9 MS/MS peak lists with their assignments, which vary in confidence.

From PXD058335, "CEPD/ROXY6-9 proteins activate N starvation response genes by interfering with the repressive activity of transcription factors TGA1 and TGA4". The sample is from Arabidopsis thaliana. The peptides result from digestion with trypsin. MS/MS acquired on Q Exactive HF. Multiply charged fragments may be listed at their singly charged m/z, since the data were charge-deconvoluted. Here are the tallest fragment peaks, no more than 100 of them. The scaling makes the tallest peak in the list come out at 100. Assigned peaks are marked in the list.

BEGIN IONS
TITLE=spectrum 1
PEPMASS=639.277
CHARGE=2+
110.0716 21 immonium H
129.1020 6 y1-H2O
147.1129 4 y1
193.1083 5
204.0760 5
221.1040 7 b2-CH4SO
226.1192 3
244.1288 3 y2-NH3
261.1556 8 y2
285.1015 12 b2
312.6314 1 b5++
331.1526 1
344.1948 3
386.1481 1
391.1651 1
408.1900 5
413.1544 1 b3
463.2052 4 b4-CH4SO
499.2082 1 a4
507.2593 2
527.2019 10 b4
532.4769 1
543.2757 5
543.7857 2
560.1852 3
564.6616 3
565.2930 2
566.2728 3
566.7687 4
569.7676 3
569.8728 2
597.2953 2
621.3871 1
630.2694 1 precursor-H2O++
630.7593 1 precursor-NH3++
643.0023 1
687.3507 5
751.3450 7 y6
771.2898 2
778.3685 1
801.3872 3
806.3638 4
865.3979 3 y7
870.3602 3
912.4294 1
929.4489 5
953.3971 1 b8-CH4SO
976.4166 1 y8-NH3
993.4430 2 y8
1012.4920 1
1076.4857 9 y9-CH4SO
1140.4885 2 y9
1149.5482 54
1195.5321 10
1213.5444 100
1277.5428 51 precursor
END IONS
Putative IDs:
  HM(ox)QNPM(diox)VMNK | tentative, 45%
  HM(ox)QNPMVM(diox)NK | tentative, 45%

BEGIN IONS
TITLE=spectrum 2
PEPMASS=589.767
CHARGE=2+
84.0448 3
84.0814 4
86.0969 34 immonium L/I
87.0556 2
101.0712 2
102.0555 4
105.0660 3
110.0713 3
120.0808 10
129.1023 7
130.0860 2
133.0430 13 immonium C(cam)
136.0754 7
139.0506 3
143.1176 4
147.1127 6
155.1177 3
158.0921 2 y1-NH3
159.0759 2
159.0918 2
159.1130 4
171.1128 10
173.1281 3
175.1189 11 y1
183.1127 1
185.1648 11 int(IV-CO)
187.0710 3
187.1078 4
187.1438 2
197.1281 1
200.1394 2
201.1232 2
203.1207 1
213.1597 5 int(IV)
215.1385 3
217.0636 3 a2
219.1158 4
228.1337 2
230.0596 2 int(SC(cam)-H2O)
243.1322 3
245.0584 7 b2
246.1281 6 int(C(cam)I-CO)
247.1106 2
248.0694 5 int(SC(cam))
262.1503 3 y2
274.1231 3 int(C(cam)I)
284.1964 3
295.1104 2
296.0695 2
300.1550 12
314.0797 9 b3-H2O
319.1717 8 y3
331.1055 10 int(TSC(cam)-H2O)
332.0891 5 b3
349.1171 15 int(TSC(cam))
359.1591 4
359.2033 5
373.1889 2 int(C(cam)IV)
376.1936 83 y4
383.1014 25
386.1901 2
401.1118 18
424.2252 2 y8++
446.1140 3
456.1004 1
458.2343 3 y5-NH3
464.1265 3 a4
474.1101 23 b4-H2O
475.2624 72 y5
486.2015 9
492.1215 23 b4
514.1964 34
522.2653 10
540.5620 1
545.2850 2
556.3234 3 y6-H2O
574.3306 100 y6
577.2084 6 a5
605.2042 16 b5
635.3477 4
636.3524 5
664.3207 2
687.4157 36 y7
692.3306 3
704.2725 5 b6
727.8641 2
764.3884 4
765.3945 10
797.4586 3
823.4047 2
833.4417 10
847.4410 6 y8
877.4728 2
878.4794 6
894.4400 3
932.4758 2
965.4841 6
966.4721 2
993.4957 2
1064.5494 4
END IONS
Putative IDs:
  C(pyrocam)TSC(cam)IVVGGSR | leaning, 75%

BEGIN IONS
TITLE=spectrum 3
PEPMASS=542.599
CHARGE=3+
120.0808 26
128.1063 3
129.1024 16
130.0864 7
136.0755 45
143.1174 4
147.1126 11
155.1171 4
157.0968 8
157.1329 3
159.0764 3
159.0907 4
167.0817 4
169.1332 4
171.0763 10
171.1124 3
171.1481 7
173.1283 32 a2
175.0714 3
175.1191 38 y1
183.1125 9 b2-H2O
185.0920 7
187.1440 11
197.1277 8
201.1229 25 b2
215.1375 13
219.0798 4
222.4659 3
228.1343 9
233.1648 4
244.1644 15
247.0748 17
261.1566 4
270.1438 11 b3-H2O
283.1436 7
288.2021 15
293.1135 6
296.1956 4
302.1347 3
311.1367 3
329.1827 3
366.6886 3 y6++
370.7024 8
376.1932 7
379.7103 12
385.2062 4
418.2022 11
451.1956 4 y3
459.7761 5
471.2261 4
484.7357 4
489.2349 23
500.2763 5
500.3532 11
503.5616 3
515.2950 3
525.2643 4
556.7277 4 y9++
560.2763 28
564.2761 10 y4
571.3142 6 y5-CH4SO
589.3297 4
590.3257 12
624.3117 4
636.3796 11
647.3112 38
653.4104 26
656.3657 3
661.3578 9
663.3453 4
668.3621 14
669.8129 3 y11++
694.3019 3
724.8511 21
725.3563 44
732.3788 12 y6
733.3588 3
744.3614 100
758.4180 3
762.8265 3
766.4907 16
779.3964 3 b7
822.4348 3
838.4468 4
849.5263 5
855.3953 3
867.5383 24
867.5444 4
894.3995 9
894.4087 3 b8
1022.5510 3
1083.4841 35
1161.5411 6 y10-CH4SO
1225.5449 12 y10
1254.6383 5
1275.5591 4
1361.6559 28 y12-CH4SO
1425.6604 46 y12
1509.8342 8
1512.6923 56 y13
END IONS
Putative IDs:
  LSSLLNEDPAIM(ox)ER with a sodium ion in place of a proton (+21.982 Da); the site is not settled | fairly confident, 90%

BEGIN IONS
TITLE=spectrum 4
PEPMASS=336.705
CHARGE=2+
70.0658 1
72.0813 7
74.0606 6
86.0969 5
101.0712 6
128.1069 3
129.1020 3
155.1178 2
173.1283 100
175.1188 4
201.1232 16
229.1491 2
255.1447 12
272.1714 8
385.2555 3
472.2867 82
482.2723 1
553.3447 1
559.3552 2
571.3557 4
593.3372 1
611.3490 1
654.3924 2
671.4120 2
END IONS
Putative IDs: unknown

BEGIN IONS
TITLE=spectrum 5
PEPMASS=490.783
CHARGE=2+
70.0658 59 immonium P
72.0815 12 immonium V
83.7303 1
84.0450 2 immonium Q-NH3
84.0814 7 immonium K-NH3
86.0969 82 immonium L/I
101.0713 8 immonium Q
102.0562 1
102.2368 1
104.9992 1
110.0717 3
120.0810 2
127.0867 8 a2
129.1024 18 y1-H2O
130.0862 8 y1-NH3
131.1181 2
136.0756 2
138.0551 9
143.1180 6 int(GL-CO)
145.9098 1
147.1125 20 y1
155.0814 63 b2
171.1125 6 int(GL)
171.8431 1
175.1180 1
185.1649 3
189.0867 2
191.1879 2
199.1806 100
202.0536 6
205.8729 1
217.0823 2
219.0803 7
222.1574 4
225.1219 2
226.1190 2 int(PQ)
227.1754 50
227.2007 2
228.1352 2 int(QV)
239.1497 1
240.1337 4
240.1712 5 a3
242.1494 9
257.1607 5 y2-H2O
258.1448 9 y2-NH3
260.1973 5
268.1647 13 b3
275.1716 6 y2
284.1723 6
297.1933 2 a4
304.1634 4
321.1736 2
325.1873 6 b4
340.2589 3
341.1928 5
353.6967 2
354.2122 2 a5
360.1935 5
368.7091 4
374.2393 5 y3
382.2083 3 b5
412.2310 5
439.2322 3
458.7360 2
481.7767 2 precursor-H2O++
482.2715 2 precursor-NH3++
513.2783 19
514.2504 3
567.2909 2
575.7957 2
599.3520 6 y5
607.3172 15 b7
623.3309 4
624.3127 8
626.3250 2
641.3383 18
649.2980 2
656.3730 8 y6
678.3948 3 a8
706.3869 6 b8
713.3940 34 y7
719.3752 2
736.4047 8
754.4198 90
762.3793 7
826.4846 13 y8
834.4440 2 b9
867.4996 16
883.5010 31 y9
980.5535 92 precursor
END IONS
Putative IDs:
  PGLGGPQVQK | fairly confident, 90%
PTMs: none
Molecular formula: C43H73N13O13
Intensity explained: 56%
Bond coverage: 8 of 9
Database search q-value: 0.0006
Residues whose order the peaks leave open: P6-Q7

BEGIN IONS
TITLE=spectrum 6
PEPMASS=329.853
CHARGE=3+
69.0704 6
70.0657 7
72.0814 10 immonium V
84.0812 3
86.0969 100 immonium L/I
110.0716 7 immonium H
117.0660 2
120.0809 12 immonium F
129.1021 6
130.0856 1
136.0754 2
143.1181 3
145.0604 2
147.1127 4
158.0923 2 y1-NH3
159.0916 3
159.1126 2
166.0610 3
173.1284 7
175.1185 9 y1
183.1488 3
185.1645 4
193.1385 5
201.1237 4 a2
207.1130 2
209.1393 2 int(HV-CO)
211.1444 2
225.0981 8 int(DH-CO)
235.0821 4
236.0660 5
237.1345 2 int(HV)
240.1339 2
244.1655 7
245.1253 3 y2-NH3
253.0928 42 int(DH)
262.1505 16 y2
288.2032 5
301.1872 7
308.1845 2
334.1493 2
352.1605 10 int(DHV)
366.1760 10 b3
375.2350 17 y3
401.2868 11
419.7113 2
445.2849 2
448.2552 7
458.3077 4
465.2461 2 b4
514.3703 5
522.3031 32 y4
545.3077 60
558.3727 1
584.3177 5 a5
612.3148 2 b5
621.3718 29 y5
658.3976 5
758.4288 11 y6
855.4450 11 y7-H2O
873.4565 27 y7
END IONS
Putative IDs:
  IDHVFLSR isolated at M+1 | confident, 99%
PTMs: none
Molecular formula: C45H71N13O12
Intensity explained: 66%
Bond coverage: 7 of 7
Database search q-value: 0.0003
Residues whose order the peaks leave open: none

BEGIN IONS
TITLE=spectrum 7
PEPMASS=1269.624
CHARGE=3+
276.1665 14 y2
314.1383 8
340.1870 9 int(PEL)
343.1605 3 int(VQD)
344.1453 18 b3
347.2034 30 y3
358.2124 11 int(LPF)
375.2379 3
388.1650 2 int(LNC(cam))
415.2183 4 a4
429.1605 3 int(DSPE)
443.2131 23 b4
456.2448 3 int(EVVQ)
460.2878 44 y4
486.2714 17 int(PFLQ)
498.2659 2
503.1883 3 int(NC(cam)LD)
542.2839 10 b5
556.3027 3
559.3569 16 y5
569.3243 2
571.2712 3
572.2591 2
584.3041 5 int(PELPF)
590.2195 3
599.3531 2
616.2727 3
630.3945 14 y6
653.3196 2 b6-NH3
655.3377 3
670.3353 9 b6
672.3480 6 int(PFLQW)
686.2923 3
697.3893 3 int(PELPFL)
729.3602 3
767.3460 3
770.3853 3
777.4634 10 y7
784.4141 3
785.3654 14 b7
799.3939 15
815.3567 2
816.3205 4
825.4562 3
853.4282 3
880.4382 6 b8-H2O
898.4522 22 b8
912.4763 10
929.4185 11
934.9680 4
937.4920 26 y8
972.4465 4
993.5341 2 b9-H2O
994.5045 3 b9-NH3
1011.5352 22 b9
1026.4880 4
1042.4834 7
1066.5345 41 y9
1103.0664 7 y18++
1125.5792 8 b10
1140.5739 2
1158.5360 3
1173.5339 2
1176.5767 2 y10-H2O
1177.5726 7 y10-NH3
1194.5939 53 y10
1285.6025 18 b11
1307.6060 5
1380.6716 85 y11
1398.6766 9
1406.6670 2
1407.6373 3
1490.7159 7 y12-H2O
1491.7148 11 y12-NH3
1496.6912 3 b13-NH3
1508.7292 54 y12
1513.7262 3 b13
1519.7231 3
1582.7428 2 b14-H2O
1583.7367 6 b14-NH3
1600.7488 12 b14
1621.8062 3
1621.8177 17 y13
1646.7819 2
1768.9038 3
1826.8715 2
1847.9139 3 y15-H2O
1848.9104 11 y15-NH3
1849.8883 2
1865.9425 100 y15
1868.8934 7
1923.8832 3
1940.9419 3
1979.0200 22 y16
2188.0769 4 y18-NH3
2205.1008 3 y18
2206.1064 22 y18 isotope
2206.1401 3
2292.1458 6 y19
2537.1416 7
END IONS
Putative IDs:
  VDEVVQDLLNC(cam)LDSPELPFLQWQEC(cam)FAVLATR isolated at M+2 | confident, 99%
PTMs: carbamidomethylation on C11 and carbamidomethylation on C25
Molecular formula: C170H262N42O53S2
Intensity explained: 83%
Bond coverage: 25 of 31
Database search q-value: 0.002
Residues whose order the peaks leave open: V1-E3, L12-D13, P15-E16, P18-F19, T31-R32

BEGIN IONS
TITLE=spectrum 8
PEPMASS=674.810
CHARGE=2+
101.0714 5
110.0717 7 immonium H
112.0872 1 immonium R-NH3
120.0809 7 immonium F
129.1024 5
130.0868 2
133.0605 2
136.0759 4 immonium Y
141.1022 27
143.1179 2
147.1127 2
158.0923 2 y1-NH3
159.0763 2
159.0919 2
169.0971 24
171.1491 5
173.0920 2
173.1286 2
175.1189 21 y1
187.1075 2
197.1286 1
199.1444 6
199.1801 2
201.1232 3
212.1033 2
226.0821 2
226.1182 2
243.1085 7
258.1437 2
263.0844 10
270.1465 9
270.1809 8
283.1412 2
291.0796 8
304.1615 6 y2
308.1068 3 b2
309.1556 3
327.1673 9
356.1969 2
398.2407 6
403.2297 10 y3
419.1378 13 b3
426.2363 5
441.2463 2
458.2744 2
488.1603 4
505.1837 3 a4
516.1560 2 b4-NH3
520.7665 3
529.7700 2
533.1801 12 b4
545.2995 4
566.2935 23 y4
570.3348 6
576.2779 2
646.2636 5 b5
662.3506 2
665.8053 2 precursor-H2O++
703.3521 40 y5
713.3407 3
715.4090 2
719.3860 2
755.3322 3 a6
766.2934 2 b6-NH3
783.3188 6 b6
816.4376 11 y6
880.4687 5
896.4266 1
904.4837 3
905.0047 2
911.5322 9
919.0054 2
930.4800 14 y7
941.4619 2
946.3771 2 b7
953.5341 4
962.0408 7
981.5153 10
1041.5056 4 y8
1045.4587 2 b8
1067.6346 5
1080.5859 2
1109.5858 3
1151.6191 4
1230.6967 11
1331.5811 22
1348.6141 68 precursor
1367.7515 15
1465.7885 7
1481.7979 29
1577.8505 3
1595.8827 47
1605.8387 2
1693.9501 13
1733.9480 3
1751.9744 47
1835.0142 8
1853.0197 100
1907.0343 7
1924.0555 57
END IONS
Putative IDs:
  C(cam)FQ(-nh3)NLHYVER | leaning, 65%

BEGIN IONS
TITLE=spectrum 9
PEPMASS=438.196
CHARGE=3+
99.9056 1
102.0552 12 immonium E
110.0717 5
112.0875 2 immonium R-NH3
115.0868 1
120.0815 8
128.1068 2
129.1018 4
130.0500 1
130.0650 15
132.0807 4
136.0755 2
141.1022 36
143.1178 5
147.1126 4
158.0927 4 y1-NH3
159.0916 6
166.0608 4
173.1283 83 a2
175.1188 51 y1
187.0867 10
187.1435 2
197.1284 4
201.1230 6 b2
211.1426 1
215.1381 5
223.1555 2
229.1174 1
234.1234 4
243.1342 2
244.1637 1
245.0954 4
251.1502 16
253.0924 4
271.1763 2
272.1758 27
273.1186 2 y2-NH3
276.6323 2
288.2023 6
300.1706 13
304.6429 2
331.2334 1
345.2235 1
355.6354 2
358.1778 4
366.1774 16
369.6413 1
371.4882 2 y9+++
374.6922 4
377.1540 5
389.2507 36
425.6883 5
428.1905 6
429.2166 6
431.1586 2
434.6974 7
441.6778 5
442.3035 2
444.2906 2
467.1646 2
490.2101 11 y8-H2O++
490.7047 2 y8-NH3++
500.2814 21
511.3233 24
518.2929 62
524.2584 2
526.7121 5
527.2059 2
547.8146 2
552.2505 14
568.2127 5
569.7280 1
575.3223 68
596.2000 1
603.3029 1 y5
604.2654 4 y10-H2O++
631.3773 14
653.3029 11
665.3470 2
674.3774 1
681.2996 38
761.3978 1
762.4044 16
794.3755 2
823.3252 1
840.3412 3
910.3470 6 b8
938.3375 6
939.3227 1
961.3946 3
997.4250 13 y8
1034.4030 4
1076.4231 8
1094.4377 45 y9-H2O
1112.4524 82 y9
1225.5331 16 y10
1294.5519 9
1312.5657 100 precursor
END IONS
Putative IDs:
  SIDEINAELDR and a calcium ion in place of two protons (+37.947 Da), position not fixed by the fragments | fairly confident, 90%
Organism: Arabidopsis thaliana